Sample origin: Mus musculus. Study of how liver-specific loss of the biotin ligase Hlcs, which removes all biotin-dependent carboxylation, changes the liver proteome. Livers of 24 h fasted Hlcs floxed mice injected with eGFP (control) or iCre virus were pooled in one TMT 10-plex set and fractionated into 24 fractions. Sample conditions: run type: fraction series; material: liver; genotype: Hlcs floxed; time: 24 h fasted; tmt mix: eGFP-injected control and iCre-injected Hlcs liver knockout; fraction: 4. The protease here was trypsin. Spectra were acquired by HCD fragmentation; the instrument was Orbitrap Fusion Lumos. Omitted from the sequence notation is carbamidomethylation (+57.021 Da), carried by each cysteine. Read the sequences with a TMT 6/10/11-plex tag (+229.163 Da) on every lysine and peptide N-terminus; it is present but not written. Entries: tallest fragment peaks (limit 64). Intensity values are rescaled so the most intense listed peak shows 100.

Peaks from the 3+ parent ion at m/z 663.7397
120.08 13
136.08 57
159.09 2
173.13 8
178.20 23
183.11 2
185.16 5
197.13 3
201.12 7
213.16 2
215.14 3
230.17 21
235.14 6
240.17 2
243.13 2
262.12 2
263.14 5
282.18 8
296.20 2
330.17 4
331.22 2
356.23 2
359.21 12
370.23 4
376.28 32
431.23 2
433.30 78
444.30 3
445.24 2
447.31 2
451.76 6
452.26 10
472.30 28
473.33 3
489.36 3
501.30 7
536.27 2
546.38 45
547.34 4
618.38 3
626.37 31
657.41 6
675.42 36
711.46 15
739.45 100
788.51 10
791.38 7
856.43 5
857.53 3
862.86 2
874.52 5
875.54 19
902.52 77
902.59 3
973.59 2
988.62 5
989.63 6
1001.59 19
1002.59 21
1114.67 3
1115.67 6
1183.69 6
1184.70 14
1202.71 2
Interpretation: EIPGIYVLSLEIGK
Certainty: near certain, 99%
PTMs: only the fixed ones
Calculated mass: 1988.1964 Da
Mass error: +0.5 ppm
Intensity explained: 83%
Bond coverage: 12 of 13
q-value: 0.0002
Protein match: Palmitoyl-protein thioesterase 1 (Ppt1, O88531)
Location: 61-74
Order not shown by the fragments: P3-G4
Peak labels: 739.45 (b5); 433.30 (y2); 902.52 (b6); 136.08 (imm Y); 546.38 (y3); 675.42 (y4); 376.28 (y1); 626.37 (b4); 472.30 (b2); 1002.59 (b7 M+1); 230.17 (whole tag); 1001.59 (b7); 875.54 (y6); 711.46 (a5); 359.21 (b1); 788.51 (y5); 173.13 (int LS-28); 201.12 (int LS); 989.63 (y7 M+1); 235.14 (int YV-28); 1183.69 (b9-18); 657.41 (y4-18); 988.62 (y7); 874.52 (a6); 185.16 (int VL-28); 263.14 (int YV); 330.17 (int SLE); 444.30 (a2); 1114.67 (b8); 215.14 (int LE-28); 857.53 (y6-18); 973.59 (a7); 183.11 (int LS-18); 213.16 (int VL); 243.13 (int LE); 431.23 (int PGIY); 331.22 (a1)